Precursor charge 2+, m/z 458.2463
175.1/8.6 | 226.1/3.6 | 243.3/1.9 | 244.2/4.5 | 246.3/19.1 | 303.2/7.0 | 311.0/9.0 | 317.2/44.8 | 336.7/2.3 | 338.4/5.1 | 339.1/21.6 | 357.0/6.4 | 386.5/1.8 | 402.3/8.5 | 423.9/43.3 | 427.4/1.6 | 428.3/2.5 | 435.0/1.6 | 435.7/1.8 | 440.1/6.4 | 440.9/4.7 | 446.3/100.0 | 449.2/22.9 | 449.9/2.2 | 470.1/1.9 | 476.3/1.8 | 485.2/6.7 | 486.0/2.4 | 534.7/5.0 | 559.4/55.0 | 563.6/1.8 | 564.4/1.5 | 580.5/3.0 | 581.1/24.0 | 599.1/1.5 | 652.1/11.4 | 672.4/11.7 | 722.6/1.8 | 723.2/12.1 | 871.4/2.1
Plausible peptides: {"ENIIEAAR": "firm, 99%"}
Modified residues: none
Molecular formula: C38H66N12O14
Precursor error: -4.5 ppm
Bonds covered: 6 of 7
From protein: Probable LL-diaminopimelate aminotransferase, chloroplastic (AGD2, Q10MQ2)
Protein's organism: Oryza sativa
Peak labels:
175.1 → y1+
226.1 → b2-H2O+
244.2 → b2+
246.3 → y2+
317.2 → y3+
336.7 → y6++
339.1 → b3-H2O+
357.0 → b3+
428.3 → y4-H2O+
446.3 → y4+
449.2 → parent-H2O++
559.4 → y5+
581.1 → b5-H2O+
672.4 → y6+

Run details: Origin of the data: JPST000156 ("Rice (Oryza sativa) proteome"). The biological source of the sample is Oryza sativa. Sample details: material: undifferentiated cultured cells; extract: tryptic digest; fraction: IEF fraction 1. Protease for the digest: trypsin. MS used: LTQ Orbitrap. The fragment scans are low resolution (about ±0.5 m/z).